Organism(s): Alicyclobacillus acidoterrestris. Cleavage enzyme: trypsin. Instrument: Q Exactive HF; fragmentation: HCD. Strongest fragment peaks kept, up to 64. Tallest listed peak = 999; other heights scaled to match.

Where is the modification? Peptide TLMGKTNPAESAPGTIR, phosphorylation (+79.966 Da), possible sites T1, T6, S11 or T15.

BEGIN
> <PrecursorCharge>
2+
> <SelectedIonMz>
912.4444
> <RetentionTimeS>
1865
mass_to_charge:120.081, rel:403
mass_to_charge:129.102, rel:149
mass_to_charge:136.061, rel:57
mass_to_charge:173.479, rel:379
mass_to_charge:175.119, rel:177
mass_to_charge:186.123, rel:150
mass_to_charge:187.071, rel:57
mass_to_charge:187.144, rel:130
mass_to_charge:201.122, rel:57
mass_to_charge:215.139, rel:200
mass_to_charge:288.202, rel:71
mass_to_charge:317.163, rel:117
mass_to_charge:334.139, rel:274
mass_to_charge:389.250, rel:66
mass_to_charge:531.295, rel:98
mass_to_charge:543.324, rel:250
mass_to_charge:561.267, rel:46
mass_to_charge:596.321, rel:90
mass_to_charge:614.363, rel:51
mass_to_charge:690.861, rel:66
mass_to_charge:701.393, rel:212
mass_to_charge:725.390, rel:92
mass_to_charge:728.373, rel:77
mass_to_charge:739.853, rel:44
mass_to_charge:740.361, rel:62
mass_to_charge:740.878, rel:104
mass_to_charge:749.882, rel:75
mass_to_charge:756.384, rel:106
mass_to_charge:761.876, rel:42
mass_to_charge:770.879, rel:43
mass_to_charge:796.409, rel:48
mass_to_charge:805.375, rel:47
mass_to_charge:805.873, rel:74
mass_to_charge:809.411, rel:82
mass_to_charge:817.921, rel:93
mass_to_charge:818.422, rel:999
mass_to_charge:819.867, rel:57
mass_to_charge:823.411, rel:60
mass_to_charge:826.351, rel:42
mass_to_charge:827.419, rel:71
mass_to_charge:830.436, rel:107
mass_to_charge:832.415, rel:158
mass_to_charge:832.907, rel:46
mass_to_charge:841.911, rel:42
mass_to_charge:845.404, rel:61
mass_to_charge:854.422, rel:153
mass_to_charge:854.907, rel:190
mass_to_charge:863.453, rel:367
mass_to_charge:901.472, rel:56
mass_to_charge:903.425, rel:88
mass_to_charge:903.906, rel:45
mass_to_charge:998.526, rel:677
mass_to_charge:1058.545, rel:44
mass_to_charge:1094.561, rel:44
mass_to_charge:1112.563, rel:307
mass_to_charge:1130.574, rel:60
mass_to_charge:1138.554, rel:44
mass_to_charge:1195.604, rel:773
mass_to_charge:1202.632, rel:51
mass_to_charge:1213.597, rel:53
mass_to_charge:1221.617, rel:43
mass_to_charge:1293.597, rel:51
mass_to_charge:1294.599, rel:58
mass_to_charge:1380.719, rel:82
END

The modified site is T6, giving TLMGKT[+79.9663]NPAESAPGTIR. It is T6, and not T1, that fits b2 at 215.139, b5 at 531.295 and y15 2+ at 805.375. The ions y7 at 701.393, y10 at 998.526 and y11 at 1112.563 fit T6 and not S11. Agreement with y5 at 543.324, y10 at 998.526 and y11 at 1112.563 is found for T6 but not for T15.

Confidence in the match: probable, 90%
Peak identities: 1195.604 -> y12-H3PO4, 998.526 -> y10, 863.453 -> precursor-H3PO4 2+, 1112.563 -> y11, 543.324 -> y5, 701.393 -> y7, 215.139 -> b2, 175.119 -> y1, 186.123 -> int(GK), 187.144 -> a2, 317.163 -> int(MGK), 830.436 -> y8, 756.384 -> y15-H3PO4 2+, 531.295 -> b5, 903.425 -> precursor-H2O 2+, 1380.719 -> y14-H3PO4, 728.373 -> b7-H3PO4, 805.873 -> y15 2+ isotope, 288.202 -> y2, 389.250 -> y3, 690.861 -> y14-H3PO4 2+, 740.361 -> y14 2+ isotope, 901.472 -> y9, 614.363 -> y6, 805.375 -> y15 2+, 1094.561 -> y11-H2O, 739.853 -> y14 2+, 826.351 -> b7